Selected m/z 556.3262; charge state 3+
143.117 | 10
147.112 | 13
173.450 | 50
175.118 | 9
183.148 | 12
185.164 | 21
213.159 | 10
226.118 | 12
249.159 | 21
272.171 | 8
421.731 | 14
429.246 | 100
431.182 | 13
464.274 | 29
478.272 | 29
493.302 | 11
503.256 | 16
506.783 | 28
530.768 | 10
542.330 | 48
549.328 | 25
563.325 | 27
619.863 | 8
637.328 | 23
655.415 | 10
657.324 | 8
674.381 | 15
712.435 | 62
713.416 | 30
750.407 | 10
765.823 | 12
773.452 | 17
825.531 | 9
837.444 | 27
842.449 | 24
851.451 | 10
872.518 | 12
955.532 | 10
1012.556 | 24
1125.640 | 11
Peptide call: LKRWEELGILPGGAK
Conf.: 99%
Lower-ranked matches: none
Molecular formula: C77H127N21O20
Precursor error: +0.1 ppm
From protein: Carbon monoxide dehydrogenase (cooS, C0D869)
Position in protein: 211-225
Fragment annotation: 147.112 = y1 +K, 429.246 = y5, 542.330 = y6 +L, 655.415 = y7 +I, 712.435 = y8 +G, 713.416 = b5, 842.449 = b6 +E, 421.731 = b6²⁺, 955.532 = b7 +L, 478.272 = b7²⁺, 1012.556 = b8 +G, 506.783 = b8²⁺, 1125.640 = b9 +I, 563.325 = b9²⁺, 619.863 = b10²⁺ +L

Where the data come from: Sample details: material: cell lysate; treatment: vehicle (DMSO); time: 4 h. The protein sample was treated with trypsin for digestion. Instrument for these spectra: Orbitrap Fusion.